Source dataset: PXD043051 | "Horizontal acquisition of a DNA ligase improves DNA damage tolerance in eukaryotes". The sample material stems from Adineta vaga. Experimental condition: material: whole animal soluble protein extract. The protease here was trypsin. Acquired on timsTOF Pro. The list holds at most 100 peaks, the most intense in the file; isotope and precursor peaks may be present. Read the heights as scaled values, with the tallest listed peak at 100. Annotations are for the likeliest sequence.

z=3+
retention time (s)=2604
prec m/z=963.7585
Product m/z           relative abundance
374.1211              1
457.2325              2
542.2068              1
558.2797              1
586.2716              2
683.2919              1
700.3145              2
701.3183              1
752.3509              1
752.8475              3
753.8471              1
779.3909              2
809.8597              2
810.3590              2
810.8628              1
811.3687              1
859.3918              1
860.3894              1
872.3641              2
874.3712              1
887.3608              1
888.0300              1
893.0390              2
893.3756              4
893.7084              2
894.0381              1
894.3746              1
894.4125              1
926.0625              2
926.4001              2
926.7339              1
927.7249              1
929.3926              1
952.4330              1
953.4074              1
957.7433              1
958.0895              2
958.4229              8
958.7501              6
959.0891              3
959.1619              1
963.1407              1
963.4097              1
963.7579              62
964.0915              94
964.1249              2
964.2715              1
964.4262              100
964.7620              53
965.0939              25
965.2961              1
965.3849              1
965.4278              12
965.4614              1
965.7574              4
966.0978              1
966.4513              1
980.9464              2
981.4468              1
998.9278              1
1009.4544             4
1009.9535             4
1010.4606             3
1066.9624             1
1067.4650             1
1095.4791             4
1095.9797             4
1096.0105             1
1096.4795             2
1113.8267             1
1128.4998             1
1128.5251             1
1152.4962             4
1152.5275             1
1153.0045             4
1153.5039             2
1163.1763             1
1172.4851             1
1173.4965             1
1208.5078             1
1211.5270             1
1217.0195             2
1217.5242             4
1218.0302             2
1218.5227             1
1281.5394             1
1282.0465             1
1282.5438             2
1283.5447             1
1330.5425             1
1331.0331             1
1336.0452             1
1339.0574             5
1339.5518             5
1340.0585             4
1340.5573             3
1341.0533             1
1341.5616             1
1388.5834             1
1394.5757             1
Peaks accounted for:
  374.1211 DEE internal
  457.2325 b4
  558.2797 a5
  586.2716 b5
  683.2919 b6-NH3
  700.3145 b6
  701.3183 b6 iso1
  752.3509 y13 2+
  779.3909 y7
  809.8597 y14 2+
  810.3590 y14 2+ iso1
  810.8628 y14 2+ iso2
  811.3687 y14 2+ iso3
  859.3918 y15 2+
  872.3641 b8
  893.0390 y24 3+
  893.3756 y24 3+ iso1
  893.7084 y24 3+ iso2
  894.0381 y24 3+ iso3
  894.4125 y8
  926.0625 y25 3+
  926.4001 y25 3+ iso1
  926.7339 y25 3+ iso2
  929.3926 b9
  952.4330 y16 2+
  957.7433 p-H2O 3+
  958.0895 p-NH3 3+
  958.4229 p-NH3 3+ iso1
  958.7501 p-NH3 3+ iso2
  959.0891 p-NH3 3+ iso3
  963.7579 p 3+
  964.0915 p 3+ iso1
  964.4262 p 3+ iso2
  964.7620 p 3+ iso3
  965.4614 y9
  980.9464 y17 2+
  981.4468 y17 2+ iso1
  1009.4544 y18 2+
  1009.9535 y18 2+ iso1
  1010.4606 y18 2+ iso2
  1066.9624 y19 2+
  1067.4650 y19 2+ iso1
  1095.4791 y20 2+
  1095.9797 y20 2+ iso1
  1096.4795 y20 2+ iso2
  1128.5251 y10
  1152.4962 y21 2+
  1153.0045 y21 2+ iso1
  1153.5039 y21 2+ iso2
  1172.4851 b11
  1173.4965 b11 iso1
  1208.5078 y22-NH3 2+
  1217.0195 y22 2+
  1217.5242 y22 2+ iso1
  1218.0302 y22 2+ iso2
  1218.5227 y22 2+ iso3
  1281.5394 y23 2+
  1282.0465 y23 2+ iso1
  1282.5438 y23 2+ iso2
  1330.5425 y24-NH3 2+
  1331.0331 y24-NH3 2+ iso1
  1339.0574 y24 2+
  1339.5518 y24 2+ iso1
  1340.0585 y24 2+ iso2
  1340.5573 y24 2+ iso3
  1388.5834 y25 2+
Matches:
1. IVDEENGDGGWVDTHHYADSTVTESR 99%
PTMs: none
Calculated monoisotopic mass: 2888.2485 Da
Precursor mass error: +1.8 ppm
Matched intensity: 87%
Bond coverage: 17 of 25
Precursor neutral mass: 2888.254 Da
Stretches of unproven order: T14-H16, S20-R26